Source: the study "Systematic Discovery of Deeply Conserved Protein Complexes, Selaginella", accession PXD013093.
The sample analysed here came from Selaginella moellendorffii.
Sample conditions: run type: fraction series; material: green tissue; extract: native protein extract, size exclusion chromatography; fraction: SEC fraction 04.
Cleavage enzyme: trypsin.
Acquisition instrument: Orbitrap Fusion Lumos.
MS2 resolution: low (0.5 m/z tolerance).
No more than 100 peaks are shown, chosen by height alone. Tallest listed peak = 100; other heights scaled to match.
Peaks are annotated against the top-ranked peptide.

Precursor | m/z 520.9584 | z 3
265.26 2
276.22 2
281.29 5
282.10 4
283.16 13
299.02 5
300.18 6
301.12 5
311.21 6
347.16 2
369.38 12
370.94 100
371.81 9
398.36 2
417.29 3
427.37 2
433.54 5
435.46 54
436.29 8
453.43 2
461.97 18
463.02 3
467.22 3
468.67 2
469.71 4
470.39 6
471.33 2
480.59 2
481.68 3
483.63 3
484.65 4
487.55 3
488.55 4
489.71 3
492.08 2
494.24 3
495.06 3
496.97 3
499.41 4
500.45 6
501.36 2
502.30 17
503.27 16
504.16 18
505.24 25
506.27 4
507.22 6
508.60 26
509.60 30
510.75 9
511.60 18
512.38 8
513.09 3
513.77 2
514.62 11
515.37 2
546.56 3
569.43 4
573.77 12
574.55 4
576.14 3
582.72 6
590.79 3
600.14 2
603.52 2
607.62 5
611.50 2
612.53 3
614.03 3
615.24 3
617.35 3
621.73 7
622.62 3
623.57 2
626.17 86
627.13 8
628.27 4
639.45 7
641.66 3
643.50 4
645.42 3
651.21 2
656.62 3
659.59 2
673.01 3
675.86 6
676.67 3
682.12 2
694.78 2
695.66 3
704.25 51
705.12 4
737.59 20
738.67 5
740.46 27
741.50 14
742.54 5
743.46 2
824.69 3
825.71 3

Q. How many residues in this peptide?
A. Length: 16 residues.

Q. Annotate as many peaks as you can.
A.
626.17: y12²⁺
704.25: y14²⁺
737.59: y7
461.97: y9²⁺
502.30: y15³⁺
369.38: y7²⁺
639.45: b7
311.21: b4
738.67: y7 isotope
398.36: b5

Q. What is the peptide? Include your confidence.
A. GPGVSQIGKPAVHSAR
Assignment confidence: very high, 99%
Lower-ranked matches: n/a

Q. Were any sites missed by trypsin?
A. No missed cleavages.

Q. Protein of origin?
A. Probable ATP-dependent 6-phosphofructokinase (SELMODRAFT_108705, D8S5A3), residues 495 to 510 (shared; other genes: 1).